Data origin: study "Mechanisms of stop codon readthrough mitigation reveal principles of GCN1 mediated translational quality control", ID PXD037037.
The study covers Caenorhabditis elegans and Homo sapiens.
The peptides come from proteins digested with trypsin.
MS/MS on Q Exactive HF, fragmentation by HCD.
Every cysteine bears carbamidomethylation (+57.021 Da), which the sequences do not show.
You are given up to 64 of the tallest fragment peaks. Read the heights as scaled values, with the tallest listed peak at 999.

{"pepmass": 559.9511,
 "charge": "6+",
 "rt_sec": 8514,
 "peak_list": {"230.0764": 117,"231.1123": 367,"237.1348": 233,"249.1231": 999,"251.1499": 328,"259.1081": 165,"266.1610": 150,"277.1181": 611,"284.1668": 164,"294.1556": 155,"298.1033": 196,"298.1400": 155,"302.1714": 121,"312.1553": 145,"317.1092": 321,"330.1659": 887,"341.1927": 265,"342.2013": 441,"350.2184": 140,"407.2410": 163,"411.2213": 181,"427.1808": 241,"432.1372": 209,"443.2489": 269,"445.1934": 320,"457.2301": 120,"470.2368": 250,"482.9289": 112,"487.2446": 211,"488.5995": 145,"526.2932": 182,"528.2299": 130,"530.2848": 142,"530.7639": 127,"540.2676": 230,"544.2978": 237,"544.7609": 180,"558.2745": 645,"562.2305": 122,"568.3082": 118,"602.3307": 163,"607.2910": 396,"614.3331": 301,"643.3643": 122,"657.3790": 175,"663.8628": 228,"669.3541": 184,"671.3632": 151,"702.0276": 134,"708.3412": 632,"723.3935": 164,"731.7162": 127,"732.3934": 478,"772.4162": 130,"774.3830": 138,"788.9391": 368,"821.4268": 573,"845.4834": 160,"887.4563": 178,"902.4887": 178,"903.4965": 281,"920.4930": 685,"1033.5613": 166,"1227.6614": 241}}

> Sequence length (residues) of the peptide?
30 residues in total.

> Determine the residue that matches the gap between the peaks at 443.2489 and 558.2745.
That is a gap of 115.0256, so it matches aspartate (D) (residue mass 115.0269).

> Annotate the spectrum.
284.1668	y2 +HK
341.1927	y3 +G
470.2368	y4 +E
607.2910	y5 +H
708.3412	y6 +T
821.4268	y7 +L
411.2213	y7(2+)
920.4930	y8 +V
1033.5613	y9 +I
1227.6614	y11 +GH
614.3331	y11(2+)
663.8628	y12(2+) +V
732.3934	y13(2+) +H
488.5995	y13(3+)
788.9391	y14(2+) +L
526.2932	y14(3+)
845.4834	y15(2+) +I
602.3307	y16(3+) +D
669.3541	y18(3+) +SN
774.3830	y21(3+) +EAD
330.1659	b3 +TDI
443.2489	b4 +I
558.2745	b5 +D
671.3632	b6 +L
266.1610	y2-H2O
902.4887	y8-H2O
723.3935	y13-H2O(2+)
312.1553	b3-H2O
540.2676	b5-H2O
302.1714	a3
530.2848	a5
643.3643	a6
230.0764	int. ND
237.1348	int. HV
249.1231	int. EF-CO
251.1499	int. LH
259.1081	int. EF-H2O
277.1181	int. EF
294.1556	int. HVG
317.1092	int. DSN
342.2013	int. DII
350.2184	int. LHV
407.2410	int. LHVG
432.1372	int. DSND
445.1934	int. DLSE
457.2301	int. DIID

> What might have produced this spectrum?
TDIIDLSEFEADSNDILHVGHIVLTHEGHK (prob. 0.99)

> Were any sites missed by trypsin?
There are none.

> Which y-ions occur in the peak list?
y2, y3, y4, y5, y6, y7, y8, y9, y11, y12, y13, y14, y15, y16, y18 and y21.

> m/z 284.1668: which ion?
The signal at m/z 284.1668 is annotated y2: the last 2 residues (HK), charge 1+.

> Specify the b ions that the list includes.
b3, b4, b5 and b6.